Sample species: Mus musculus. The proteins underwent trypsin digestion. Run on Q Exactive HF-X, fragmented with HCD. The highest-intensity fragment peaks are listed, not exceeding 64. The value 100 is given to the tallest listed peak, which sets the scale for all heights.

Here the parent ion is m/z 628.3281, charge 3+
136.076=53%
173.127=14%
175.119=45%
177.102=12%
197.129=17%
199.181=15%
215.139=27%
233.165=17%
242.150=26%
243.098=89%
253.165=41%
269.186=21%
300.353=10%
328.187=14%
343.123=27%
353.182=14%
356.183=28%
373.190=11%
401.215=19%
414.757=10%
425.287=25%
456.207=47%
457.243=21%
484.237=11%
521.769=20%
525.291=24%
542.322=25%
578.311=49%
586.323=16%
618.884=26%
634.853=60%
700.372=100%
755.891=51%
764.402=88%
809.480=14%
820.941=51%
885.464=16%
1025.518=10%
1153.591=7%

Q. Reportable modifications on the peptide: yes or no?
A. Affirmative: acetylation on the N-terminus.

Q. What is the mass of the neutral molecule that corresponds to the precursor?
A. Mass (neutral) 1881.962 Da, computed as (m/z − 1.00728) × 3.

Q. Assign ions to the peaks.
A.
175.119,y1
542.322,y5
457.243,y8(2+)
521.769,y9(2+)
578.311,y10(2+)
634.853,y11(2+)
700.372,y12(2+)
764.402,y13(2+)
820.941,y14(2+)
885.464,y15(2+)
243.098,b2
356.183,b3
484.237,b4
525.291,y5-NH3
755.891,y13-NH3(2+)
328.187,a3
242.150,int LQ
373.190,int LQM

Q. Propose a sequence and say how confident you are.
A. (+42.01)-AELQMLLEEEIPGGRR
Estimated confidence: almost certain, 99%

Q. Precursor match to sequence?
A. The mass error is +0.3 ppm, as the calculated m/z is 628.3279.

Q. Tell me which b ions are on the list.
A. b2, b3 and b4.